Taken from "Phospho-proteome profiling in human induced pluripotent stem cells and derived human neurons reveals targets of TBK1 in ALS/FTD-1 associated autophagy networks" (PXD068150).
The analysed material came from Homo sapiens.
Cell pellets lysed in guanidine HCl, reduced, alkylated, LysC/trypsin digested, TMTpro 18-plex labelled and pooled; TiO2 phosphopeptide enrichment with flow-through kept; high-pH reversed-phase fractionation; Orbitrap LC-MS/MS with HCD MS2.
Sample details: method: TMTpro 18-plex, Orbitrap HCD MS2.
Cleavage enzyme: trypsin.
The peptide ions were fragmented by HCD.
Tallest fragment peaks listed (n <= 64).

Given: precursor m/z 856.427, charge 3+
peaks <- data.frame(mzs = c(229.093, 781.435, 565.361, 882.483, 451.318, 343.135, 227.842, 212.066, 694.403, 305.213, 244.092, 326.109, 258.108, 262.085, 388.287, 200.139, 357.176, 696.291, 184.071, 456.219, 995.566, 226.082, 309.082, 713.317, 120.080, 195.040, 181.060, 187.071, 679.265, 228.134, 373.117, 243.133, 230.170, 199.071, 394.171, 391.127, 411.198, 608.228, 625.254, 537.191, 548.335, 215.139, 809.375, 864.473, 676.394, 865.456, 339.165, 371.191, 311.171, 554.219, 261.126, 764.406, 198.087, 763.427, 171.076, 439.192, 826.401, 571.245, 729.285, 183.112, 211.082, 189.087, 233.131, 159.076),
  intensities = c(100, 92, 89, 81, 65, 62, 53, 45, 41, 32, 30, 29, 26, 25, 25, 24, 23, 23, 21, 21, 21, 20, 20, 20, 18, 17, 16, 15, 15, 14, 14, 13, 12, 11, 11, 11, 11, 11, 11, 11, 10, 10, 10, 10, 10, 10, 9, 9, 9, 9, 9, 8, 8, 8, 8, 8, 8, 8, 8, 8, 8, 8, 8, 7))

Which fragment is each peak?
229.093 [b2], 781.435 [y4], 565.361 [y2], 882.483 [y5], 451.318 [y1], 343.135 [b3], 212.066 [b2-NH3], 694.403 [y3], 305.213 [cleaved tag], 244.092 [internal-EN], 326.109 [b3-NH3], 258.108 [internal-DAA], 262.085 [internal-NM(+15.99)], 200.139 [internal-NI-CO], 357.176 [internal-IEN], 696.291 [b7-NH3], 456.219 [b4], 995.566 [y6], 226.082 [internal-EN-H2O], 713.317 [b7], 187.071 [internal-DA], 228.134 [internal-NI], 373.117 [internal-ENM(+15.99)-H2O], 243.133 [internal-IE], 391.127 [internal-ENM(+15.99)], 625.254 [b6-NH3], 548.335 [y2-NH3], 215.139 [internal-LT], 809.375 [b8-NH3], 864.473 [y5-H2O], 676.394 [y3-H2O], 865.456 [y5-NH3], 339.165 [internal-IEN-H2O], 371.191 [internal-IDAA], 554.219 [b5-NH3], 261.126 [internal-M(+15.99)L], 764.406 [y4-NH3], 763.427 [y4-H2O], 171.076 [internal-TS-H2O], 439.192 [b4-NH3], 826.401 [b8], 571.245 [b5], 211.082 [b2-H2O], 189.087 [internal-TS], 233.131 [internal-M(+15.99)L-CO], 159.076 [internal-DA-CO]

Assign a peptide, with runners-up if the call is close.
  NNNIDAAIENIENM(+15.99)LTSENK(+304.21): secure, 99%

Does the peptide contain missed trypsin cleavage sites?
No, none.

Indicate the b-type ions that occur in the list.
b2, b3, b4, b5, b7 and b8.

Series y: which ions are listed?
y1, y2, y3, y4, y5 and y6.